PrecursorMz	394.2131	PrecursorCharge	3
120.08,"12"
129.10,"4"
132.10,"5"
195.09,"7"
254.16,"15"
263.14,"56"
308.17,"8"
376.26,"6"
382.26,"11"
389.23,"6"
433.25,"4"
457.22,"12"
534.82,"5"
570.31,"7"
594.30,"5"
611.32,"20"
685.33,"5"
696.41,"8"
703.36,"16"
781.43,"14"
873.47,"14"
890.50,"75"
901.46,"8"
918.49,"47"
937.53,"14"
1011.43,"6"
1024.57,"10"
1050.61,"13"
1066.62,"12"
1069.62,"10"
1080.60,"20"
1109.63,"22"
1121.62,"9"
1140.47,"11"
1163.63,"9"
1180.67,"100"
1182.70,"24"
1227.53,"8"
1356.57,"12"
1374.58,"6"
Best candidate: RPKNDLGHPF, probability 99%
Calculated monoisotopic mass: 1179.6149 Da; Error: +2.2 ppm; Bonds covered: 7 of 9; Source protein: Glycogen debranching enzyme (AGL, P35573); Position in protein: 947-956
Peak annotations: 890.50 a8, 263.14 y2, 918.49 b8, 611.32 b5, 254.16 b2, 781.43 b7, 457.22 y4, 382.26 b3, 901.46 b8-NH3, 308.17 internal LGH, 570.31 y5, 594.30 b5-NH3, 685.33 y6

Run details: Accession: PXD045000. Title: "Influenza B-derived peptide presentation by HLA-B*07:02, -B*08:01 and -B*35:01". The sample derives from Homo sapiens. The sample: strain: C1R.B*07:02; material: B-lymphoblastoid cells; genotype: transfected with HLA-B*07:02; treatment: uninfected; extract: HLA class I peptides immunopurified with W6/32 antibody; fraction: pool 3. A protease was not used on the sample before the peptides were measured. Spectrometer: Q Exactive.